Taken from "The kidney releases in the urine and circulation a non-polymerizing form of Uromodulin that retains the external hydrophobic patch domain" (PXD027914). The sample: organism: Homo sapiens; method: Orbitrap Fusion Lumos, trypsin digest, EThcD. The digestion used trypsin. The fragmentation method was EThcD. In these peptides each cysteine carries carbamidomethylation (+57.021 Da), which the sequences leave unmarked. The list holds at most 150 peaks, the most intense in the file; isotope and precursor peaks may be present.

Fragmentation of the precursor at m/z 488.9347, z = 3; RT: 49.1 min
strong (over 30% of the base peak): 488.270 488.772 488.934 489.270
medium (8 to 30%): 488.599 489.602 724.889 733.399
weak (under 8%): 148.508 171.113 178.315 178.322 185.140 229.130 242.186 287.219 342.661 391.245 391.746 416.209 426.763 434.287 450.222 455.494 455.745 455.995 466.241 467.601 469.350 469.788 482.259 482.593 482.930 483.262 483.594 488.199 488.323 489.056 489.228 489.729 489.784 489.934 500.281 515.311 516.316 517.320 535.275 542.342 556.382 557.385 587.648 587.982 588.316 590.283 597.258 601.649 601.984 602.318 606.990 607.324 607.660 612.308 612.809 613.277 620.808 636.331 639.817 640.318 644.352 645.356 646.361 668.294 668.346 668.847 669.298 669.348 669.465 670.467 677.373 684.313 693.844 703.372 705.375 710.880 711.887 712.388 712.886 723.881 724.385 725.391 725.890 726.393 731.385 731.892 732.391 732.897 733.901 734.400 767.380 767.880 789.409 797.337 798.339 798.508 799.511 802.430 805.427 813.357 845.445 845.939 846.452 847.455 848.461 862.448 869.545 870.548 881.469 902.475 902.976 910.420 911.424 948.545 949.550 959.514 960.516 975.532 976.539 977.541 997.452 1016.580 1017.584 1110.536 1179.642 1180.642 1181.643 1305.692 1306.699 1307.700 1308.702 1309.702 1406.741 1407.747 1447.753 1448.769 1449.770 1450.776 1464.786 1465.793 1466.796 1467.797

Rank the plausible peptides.
IKPISLEAM(+15.99)YQR
Assignment confidence: 0.99

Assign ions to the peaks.
* 242.186 = b2+
* 342.661 = y5++
* 391.245 = b7++
* 391.746 = b7++ M+1
* 426.763 = b8++
* 450.222 = z3+
* 466.241 = y3+
* 467.601 = parent-CH4SO+++
* 469.350 = c4+
* 482.930 = parent-H2O+++
* 483.262 = parent-NH3+++
* 483.594 = parent-NH3+++ M+1
* 488.934 = parent+++
* 489.270 = parent+++ M+1
* 489.602 = parent+++ M+2
* 489.934 = parent+++ M+3
* 500.281 = b9++
* 556.382 = c5+
* 557.385 = c5+ M+1
* 597.258 = z4+
* 612.308 = y10++
* 612.809 = y10++ M+1
* 613.277 = y4+
* 668.294 = z5+
* 668.346 = z11++
* 668.847 = z11++ M+1
* 669.298 = z5+H+
* 669.348 = z11++ M+2
* 669.465 = c6+
* 670.467 = c6+ M+1
* 684.313 = y5+
* 732.897 = parent++
* 733.399 = parent++ M+1
* 733.901 = parent++ M+2
* 734.400 = parent++ M+3
* 797.337 = z6+
* 798.339 = z6+ M+1
* 798.508 = c7+
* 799.511 = c7+ M+1
* 813.357 = y6+
* 869.545 = c8+
* 870.548 = c8+ M+1
* 910.420 = z7+
* 911.424 = z7+H+
* 997.452 = z8+
* 1016.580 = c9+
* 1017.584 = c9+ M+1
* 1110.536 = z9+
* 1179.642 = c10+
* 1180.642 = c10+ M+1
* 1181.643 = c10+ M+2
* 1306.699 = c11-H+
* 1307.700 = c11+
* 1308.702 = c11+ M+1
* 1309.702 = c11+ M+2
* 1464.786 = parent+
* 1465.793 = parent+ M+1

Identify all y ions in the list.
y3, y4, y5, y6 and y10.